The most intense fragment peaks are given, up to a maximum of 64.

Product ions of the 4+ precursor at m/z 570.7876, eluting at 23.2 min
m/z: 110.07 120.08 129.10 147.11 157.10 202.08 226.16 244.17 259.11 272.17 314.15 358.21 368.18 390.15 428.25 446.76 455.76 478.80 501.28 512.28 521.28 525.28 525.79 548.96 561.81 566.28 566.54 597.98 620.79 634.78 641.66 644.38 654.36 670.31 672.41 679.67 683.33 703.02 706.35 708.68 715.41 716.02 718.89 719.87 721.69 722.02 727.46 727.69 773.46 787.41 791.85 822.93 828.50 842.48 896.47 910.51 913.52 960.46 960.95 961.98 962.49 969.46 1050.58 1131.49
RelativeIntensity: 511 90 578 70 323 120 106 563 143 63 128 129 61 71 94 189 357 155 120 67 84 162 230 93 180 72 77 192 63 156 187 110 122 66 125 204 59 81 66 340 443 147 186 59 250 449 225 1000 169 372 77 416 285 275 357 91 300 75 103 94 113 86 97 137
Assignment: VGSNMFAHESGIHADGALKNPK
Confidence: 99%
Calculated mass: 2279.1117 Da
Precursor mass error: +4.2 ppm
Matched intensity: 62%
Cleavages seen: 16 of 21
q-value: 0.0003
Observed mass: 2279.121 Da
Termini: one end was not made by the enzyme
Order taken from the database: S10-I12, G16-K19
Peaks accounted for:
- H immonium, 110.07
- F immonium, 120.08
- a2, 129.10
- y1, 147.11
- b2, 157.10
- int SN, 202.08
- y2-H2O, 226.16
- y2, 244.17
- int GSN, 259.11
- y3, 358.21
- int GSNM, 390.15
- y15 3+, 525.28
- y10 2+, 525.79
- y16 3+, 548.96
- prec-H2O 4+, 566.28
- prec-NH3 4+, 566.54
- y17 3+, 597.98
- y18 3+, 641.66
- y13 2+, 654.36
- y19 3+, 679.67
- y20 3+, 708.68
- y14 2+, 718.89
- y7, 727.46
- y21 3+, 727.69
- y15 2+, 787.41
- y16 2+, 822.93
- y8, 842.48
- y17 2+, 896.47
- y9, 913.52
- b19 2+, 961.98
- y10, 1050.58

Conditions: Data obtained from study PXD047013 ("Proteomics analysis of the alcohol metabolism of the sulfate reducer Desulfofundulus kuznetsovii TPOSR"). Sample from Desulfofundulus sp. TPOSR. Conditions of this sample: strain: TPOSR (DSM 110707); genome: GCF_011393055.1; material: cells; treatment: lactate (20 mM) as electron donor; time: mid-exponential phase. Proteins were subjected to digestion with trypsin. The instrument was Orbitrap Exploris 480, and the fragmentation method was HCD.